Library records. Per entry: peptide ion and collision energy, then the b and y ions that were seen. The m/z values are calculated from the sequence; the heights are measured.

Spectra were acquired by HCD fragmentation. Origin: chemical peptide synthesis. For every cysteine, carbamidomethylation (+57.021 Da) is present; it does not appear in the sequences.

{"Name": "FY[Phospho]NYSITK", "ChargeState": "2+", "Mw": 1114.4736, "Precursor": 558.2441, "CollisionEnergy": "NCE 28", "mz_values": [147.1128, 248.1605, 361.2445, 391.1053, 448.2766, 505.1483, 611.3399, 668.2116, 725.3828, 755.2437, 868.3277, 968.4125], "intensity_values": [39, 71, 17, 62, 36, 50, 31, 17, 100, 13, 4, 90], "label": ["y1", "y2", "y3", "b2", "y4", "b3", "y5", "b4", "y6", "b5", "b6", "y7"]}

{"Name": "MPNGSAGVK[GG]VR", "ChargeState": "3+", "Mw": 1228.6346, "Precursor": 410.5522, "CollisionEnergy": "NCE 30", "mz_values": [175.1190, 229.1005, 258.6663, 274.1874, 308.2005, 336.7112, 400.1649, 444.2565, 487.1969, 501.2780, 516.3253, 549.8044, 615.2555, 615.3937, 672.4152, 743.4523, 830.4843, 887.5057, 1001.5486], "intensity_values": [40, 4, 6, 57, 10, 3, 6, 7, 8, 3, 100, 19, 17, 29, 38, 15, 13, 22, 17], "label": ["y1", "b2", "y3++", "y2", "y4++", "y5++", "b4", "y8++", "b5", "y9++", "y3", "y10++", "b7", "y4", "y5", "y6", "y7", "y8", "y9"]}

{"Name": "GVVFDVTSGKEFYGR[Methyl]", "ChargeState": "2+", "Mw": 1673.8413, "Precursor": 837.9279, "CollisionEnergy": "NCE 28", "mz_values": [157.0972, 189.1346, 246.1561, 256.1656, 403.2340, 409.2194, 479.2431, 518.2609, 529.7669, 556.2878, 579.3011, 617.3293, 636.8146, 685.3304, 710.3488, 718.3770, 759.8830, 805.4091, 809.4172, 813.4254, 870.4468, 957.4789, 1058.5265, 1119.5681, 1157.5950, 1266.6365, 1272.6219, 1419.6903, 1429.6998, 1518.7587], "intensity_values": [14, 4, 6, 49, 5, 8, 2, 26, 9, 15, 23, 11, 21, 16, 82, 6, 62, 3, 4, 11, 38, 55, 100, 5, 33, 2, 48, 38, 2, 5], "label": ["b2", "y1", "y2", "b3", "b4", "y3", "y8++", "b5", "y9++", "y4", "y10++", "b6", "y11++", "y5", "y12++", "b7", "y13++", "b8", "y14++", "y6", "y7", "y8", "y9", "b11", "y10", "b12", "y11", "y12", "b13", "y13"]}

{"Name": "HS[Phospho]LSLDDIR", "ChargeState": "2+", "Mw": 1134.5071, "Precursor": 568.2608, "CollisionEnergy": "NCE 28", "mz_values": [175.1190, 288.2030, 305.0645, 403.2299, 418.1486, 518.2569, 618.2647, 631.3409, 718.3730, 733.2916, 831.4570, 848.3186, 961.4026, 998.4554], "intensity_values": [6, 100, 13, 7, 2, 3, 1, 4, 11, 5, 16, 37, 1, 12], "label": ["y1", "y2", "b2", "y3", "b3", "y4", "b5", "y5", "y6", "b6", "y7", "b7", "b8", "y8"]}

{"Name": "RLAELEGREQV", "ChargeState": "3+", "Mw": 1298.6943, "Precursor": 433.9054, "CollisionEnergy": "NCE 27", "mz_values": [118.0863, 235.6397, 270.1924, 341.2296, 463.2643, 470.2722, 527.7856, 531.2885, 583.3562, 588.3100, 591.8149, 712.3988, 717.3526, 830.4366], "intensity_values": [6, 1, 4, 19, 3, 100, 10, 1, 39, 50, 33, 2, 33, 3], "label": ["y1", "b4++", "b2", "b3", "b8++", "b4", "b9++", "y4", "b5", "y5", "b10++", "b6", "y6", "y7"]}

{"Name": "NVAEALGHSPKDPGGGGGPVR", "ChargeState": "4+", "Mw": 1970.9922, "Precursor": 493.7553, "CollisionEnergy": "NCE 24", "mz_values": [175.1190, 186.1237, 214.1186, 243.1452, 271.6559, 285.1557, 371.2401, 377.2037, 428.2616, 434.7172, 458.9006, 485.2354, 485.2831, 496.5953, 520.2744, 542.3045, 547.2911, 563.2885, 586.9676, 590.8071, 599.3260, 619.9904, 656.3475, 659.3365, 687.8473, 744.3893, 753.4002, 779.9079], "intensity_values": [1, 34, 11, 1, 1, 1, 2, 12, 2, 2, 2, 11, 2, 2, 6, 1, 3, 11, 100, 4, 2, 4, 1, 2, 4, 2, 4, 3], "label": ["y1", "y3++", "b2", "y5++", "y6++", "b3", "y3", "y9++", "y4", "y10++", "y15+++", "b5", "y5", "y16+++", "y17+++", "y6", "y12++", "y18+++", "y19+++", "y13++", "y7", "y20+++", "y8", "y14++", "y15++", "y16++", "y9", "y17++"]}

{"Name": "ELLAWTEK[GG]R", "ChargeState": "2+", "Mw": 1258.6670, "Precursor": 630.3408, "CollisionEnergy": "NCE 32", "mz_values": [175.1190, 243.1339, 356.2180, 417.2568, 427.2551, 509.2774, 546.2994, 647.3471, 833.4265, 904.4636, 1017.5476], "intensity_values": [17, 52, 19, 11, 5, 4, 12, 71, 100, 97, 38], "label": ["y1", "b2", "b3", "y2", "b4", "y7++", "y3", "y4", "y5", "y6", "y7"]}

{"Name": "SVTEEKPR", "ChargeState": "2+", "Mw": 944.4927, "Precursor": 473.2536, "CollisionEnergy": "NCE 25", "mz_values": [175.1190, 187.1077, 272.1717, 288.1554, 329.6796, 380.2034, 400.2667, 417.1980, 429.7376, 529.3093, 546.2406, 658.3519, 759.3995], "intensity_values": [3, 31, 10, 7, 3, 100, 10, 2, 7, 19, 3, 18, 83], "label": ["y1", "b2", "y2", "b3", "y5++", "y6++", "y3", "b4", "y7++", "y4", "b5", "y5", "y6"]}